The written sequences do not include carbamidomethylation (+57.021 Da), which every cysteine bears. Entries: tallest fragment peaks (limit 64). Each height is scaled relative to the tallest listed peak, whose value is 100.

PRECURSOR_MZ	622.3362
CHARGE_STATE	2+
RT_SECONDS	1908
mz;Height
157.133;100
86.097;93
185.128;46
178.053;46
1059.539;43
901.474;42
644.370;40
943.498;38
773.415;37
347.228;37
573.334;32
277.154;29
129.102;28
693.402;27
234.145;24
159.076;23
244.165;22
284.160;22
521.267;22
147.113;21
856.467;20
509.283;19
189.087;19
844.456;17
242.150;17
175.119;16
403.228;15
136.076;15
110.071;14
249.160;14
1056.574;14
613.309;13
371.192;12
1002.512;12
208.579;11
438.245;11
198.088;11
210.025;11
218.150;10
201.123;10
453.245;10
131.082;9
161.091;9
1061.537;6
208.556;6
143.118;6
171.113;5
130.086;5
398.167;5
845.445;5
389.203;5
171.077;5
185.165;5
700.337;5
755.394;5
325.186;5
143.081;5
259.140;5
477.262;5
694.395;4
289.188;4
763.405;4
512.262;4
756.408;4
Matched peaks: 147.113 = y1 +K, 218.150 = y2 +A, 289.188 = y3 +A, 403.228 = y4 +N, 573.334 = y6 +GL, 644.370 = y7 +A, 773.415 = y8 +E, 844.456 = y9 +A, 901.474 = y10 +G, 1002.512 = y11 +T, 1059.539 = y12 +G, 185.128 = b2 +AL, 242.150 = b3 +G, 129.102 = y1-H2O, 130.086 = y1-NH3, 201.123 = y2-NH3, 755.394 = y8-H2O, 521.267 = y12-H2O^2, 325.186 = b4-H2O, 453.245 = b6-H2O, 157.133 = a2, 131.082 = internal-GT-CO, 143.081 = internal-AA, 143.118 = internal-LG-CO, 159.076 = internal-GT, 171.113 = internal-LG, 371.192 = internal-EAGL, 86.097 = imm L/I
Plausible peptides:
* ALGTGAEAGLNAAK (prob. 99%)
Calculated monoisotopic mass: 1242.6568 Da | Precursor mass error: +0.8 ppm | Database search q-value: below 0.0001 | Neutral mass: 1242.658 Da
Probable second peptide in the scan: STLSYAIAGHPK, charge 2, m/z 622.84; its peaks: 189.087 = b2, 244.165 = y2, 389.203 = b4, 438.245 = y4, 509.283 = y5, 693.402 = y7, 856.467 = y8, 943.498 = y9

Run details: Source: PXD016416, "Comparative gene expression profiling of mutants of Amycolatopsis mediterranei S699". Sample organism: Amycolatopsis mediterranei S699. Conditions of this sample: material: cells. Digestion of the proteins employed trypsin. Recorded on Q Exactive.